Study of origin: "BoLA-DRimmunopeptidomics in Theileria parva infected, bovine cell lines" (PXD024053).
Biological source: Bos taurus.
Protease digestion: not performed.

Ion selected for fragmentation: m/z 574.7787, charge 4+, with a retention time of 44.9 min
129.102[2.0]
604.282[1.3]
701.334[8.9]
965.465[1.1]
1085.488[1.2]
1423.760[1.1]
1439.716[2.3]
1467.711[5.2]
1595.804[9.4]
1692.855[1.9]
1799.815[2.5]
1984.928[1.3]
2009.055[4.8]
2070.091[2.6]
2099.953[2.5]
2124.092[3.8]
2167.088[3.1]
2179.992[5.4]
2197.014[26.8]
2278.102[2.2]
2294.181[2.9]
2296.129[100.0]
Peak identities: 965.465 y8; 1799.815 y15; 1984.928 y17; 2099.953 y18; 2179.992 y19-NH3; 2197.014 y19
Best candidate: VPDGKPENEFAFNAEFKDKN (strong, 90%)
Mods: none
Calculated mass: 2295.0808 Da
Precursor mass error: +2.1 ppm
Matched intensity: 21%
From protein: Inorganic pyrophosphatase (PPA1, P37980)
Position in protein: 195-214
Organism: Bos taurus
Observed mass: 2295.086 Da
Likely also present: GDDSRPGPWRPFVKPGGWRE, charge 4, m/z 574.79; its peaks: 604.282 y5; 701.334 y6; 1467.711 b13; 1595.804 b14; 1692.855 b15; 2009.055 y17; 2124.092 y18